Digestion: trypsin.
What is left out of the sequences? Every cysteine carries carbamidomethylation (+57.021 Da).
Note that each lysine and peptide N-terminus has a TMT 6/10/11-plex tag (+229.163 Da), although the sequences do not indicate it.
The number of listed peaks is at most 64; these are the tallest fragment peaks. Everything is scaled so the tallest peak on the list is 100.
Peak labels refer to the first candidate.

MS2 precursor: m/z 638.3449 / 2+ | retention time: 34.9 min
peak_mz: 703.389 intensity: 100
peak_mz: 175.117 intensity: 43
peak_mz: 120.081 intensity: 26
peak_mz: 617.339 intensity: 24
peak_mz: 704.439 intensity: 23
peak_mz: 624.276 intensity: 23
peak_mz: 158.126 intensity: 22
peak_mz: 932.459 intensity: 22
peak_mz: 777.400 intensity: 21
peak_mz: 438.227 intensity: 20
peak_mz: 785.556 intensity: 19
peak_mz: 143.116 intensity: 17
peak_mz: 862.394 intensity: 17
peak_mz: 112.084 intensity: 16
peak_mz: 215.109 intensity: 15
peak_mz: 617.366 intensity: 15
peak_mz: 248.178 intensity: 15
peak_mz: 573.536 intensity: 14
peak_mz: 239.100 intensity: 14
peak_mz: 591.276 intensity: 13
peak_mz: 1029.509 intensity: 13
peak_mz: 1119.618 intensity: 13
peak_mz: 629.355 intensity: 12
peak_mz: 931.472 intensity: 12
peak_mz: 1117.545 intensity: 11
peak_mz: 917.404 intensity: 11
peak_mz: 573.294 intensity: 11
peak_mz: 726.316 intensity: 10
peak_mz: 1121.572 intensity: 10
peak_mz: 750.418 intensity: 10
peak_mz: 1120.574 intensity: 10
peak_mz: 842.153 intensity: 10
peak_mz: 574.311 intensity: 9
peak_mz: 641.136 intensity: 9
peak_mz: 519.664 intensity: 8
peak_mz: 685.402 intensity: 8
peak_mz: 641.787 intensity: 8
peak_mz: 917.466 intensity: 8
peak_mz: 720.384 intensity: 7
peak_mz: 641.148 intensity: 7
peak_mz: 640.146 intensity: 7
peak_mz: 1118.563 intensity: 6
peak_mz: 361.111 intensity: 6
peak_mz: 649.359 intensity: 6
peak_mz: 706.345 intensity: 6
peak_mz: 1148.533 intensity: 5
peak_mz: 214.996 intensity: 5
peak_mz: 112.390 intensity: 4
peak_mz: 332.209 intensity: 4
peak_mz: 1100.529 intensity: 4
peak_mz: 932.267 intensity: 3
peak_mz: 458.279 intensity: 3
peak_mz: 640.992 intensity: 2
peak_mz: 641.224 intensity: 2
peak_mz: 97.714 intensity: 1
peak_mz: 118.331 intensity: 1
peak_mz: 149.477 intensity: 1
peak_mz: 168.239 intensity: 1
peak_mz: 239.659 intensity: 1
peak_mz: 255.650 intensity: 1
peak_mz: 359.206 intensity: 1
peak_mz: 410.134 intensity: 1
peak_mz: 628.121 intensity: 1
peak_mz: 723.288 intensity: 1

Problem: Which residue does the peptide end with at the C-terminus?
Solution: It is arginine (R).

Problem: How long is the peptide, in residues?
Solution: Residue count: 10.

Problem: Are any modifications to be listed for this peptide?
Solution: No, none.

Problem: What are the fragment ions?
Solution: y1 +R (175.117), y7 (703.389), y9 +VD (917.466), b1 +E (359.206), b2 +V (458.279), b4 +DF (720.384), b5 +G (777.400), b7 +PG (931.472), precursor-H2O^2 (629.355), immonium F (120.081)

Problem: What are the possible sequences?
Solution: EVDFGPGIGR (fairly high)

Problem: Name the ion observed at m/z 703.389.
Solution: The ion observed at m/z 703.389 is y7. It represents the last 7 residues (FGPGIGR), charge 1+.

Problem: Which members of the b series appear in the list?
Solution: b1, b2, b4, b5 and b7.

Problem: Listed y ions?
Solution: y1, y7 and y9.

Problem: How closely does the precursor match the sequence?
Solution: -5.4 ppm, based on a calculated m/z of 638.3484.